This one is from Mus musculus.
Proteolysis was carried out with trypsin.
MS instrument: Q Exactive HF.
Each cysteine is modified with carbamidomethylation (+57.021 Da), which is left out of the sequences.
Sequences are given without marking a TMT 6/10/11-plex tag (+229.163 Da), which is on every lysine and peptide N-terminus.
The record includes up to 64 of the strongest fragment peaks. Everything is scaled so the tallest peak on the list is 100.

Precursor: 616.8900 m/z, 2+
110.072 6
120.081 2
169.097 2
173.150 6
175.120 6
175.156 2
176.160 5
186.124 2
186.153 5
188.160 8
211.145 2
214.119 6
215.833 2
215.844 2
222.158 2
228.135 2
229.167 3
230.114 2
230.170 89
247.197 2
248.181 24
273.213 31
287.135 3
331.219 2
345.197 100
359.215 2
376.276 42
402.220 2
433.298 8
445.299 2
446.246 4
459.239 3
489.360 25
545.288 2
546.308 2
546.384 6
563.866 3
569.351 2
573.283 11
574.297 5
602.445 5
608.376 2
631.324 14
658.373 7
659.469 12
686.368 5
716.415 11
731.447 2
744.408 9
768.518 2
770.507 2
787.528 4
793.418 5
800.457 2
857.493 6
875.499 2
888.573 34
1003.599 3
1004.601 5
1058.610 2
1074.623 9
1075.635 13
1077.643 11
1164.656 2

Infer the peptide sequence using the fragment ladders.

The neutral mass calculated from the precursor m/z 616.8900 and charge 2+ is 1231.765 Da.

From a start of water plus a proton (19.018), the y ions read from the C-terminal end:
y1 376.276: +357.258 = K(+229.16)
y2 489.360: +113.084 = L/I
y3 602.445: +113.085 = L/I
y4 659.469: +57.024 = G
y5 787.528: +128.059 = Q
y6 888.573: +101.045 = T
From the final y ion to the full peptide (MH+): 344.20 = tentatively D, after taking off the terminal +229.16

b series | from N-terminus | start H+ (1.007):
b1 345.197: +344.190 = tentatively D, after taking off the terminal +229.16
b2 446.246: +101.049 = T
b3 574.297: +128.051 = Q
b4 631.324: +57.027 = G
b5 744.408: +113.084 = L/I
b6 857.493: +113.085 = L/I
From the last b ion to the whole peptide (MH+ - H2O): 357.27 = K(+229.16)

Combined: <gap 344.190>TQGLLK. These steps give only the mass of each gap. L is written for L/I.

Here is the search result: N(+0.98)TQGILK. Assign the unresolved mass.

344.190: (+229.16)-N(+0.98), 344.190 by calculation
Its calculated mass is 1231.754 Da, and the precursor gives 1231.765.

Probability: 0.99
Peak annotations: 230.114 internal TQ, 230.170 tag ion, 287.135 internal TQG, 345.197 b1, 376.276 y1, 446.246 b2, 489.360 y2, 546.308 a3, 574.297 b3, 602.445 y3, 608.376 parent-NH3++, 631.324 b4, 659.469 y4, 716.415 a5, 744.408 b5, 787.528 y5, 857.493 b6, 888.573 y6